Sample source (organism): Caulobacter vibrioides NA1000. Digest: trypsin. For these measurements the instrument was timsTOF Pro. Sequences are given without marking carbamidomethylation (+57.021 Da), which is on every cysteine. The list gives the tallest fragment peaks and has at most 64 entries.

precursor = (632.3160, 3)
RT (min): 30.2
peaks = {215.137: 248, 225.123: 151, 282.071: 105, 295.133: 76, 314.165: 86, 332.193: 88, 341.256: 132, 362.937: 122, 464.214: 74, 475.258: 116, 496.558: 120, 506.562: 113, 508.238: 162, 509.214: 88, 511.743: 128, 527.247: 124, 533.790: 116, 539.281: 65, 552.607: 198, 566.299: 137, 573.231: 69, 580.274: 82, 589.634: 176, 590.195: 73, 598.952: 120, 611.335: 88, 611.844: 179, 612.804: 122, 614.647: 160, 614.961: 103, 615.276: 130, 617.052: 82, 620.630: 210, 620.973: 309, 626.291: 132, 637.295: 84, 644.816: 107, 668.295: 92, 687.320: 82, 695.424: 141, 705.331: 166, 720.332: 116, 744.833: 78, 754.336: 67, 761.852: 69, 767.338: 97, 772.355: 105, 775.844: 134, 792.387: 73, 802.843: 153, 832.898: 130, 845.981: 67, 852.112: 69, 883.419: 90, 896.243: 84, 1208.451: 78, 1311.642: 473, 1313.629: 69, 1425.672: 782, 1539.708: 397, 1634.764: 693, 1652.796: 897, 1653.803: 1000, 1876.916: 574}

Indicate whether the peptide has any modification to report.
No reportable modification.

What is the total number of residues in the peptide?
A total of 17 residues.

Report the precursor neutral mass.
The expression (m/z − 1.00728) × 3 evaluates to 1893.926 Da.

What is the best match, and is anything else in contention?
ELLNNSCTHMLHLAGGK (very strong)

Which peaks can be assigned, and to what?
- a2, 215.14
- b2-H2O, 225.12
- y4, 332.19
- b5-H2O, 566.30
- y11(2+), 612.80
- y7, 695.42
- y14-NH3(2+), 761.85
- y12, 1311.64
- y13, 1425.67
- y14, 1539.71
- b14, 1634.76
- y15, 1652.80
- y15 isotope, 1653.80

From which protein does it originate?
ABC transporter ATP-binding protein (CCNA_01769, A0A0H3C913), residues 203 to 219.

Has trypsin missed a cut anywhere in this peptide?
No.

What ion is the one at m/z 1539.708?
m/z 1539.708, ion y14, the last 14 residues (NNSCTHMLHLAGGK), charge 1+.

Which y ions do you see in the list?
y4, y7, y11, y12, y13, y14 and y15.